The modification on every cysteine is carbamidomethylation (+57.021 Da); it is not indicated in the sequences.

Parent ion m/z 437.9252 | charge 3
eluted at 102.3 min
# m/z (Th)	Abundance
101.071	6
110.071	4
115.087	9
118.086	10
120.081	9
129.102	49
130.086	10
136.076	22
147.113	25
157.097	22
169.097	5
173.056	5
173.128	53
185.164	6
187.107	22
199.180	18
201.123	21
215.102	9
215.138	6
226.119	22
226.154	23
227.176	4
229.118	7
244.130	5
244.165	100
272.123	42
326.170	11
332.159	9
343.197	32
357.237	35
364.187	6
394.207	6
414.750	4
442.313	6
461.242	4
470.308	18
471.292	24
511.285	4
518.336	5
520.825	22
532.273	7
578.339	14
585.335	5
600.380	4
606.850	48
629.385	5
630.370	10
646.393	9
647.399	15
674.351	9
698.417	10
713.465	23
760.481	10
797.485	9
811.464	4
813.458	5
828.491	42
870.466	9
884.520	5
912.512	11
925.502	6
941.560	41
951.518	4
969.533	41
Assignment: VGDVIDLRTVPK [almost certain, 99%]
Precursor error: -1.5 ppm
Explained intensity: 65%
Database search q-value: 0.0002
From protein: Protein piccolo (PCLO, Q9Y6V0)
Precursor neutral mass: 1310.754 Da
Peak labels: [(147.113, "y1 +K"), (244.165, "y2 +P"), (600.380, "y5 +RTV"), (713.465, "y6 +L"), (357.237, "y6^2"), (828.491, "y7 +D"), (414.750, "y7^2"), (471.292, "y8^2 +I"), (520.825, "y9^2 +V"), (578.339, "y10^2 +D"), (606.850, "y11^2 +G"), (157.097, "b2 +VG"), (272.123, "b3 +D"), (969.533, "b9"), (130.086, "y1-17"), (226.154, "y2-18"), (811.464, "y7-17"), (951.518, "b9-18"), (129.102, "a2"), (244.130, "a3"), (173.056, "internal GD"), (173.128, "internal TV-28"), (187.107, "internal DV-28"), (201.123, "internal TV"), (215.102, "internal DV"), (229.118, "internal ID"), (470.308, "internal LRTV")]

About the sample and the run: Sample species: Homo sapiens. Experimental condition: material: brain; extract: sarkosyl-insoluble fraction; method: label-free LC-MS/MS, Q Exactive Plus. Peptides were generated by digestion with trypsin. Fragmentation technique: HCD.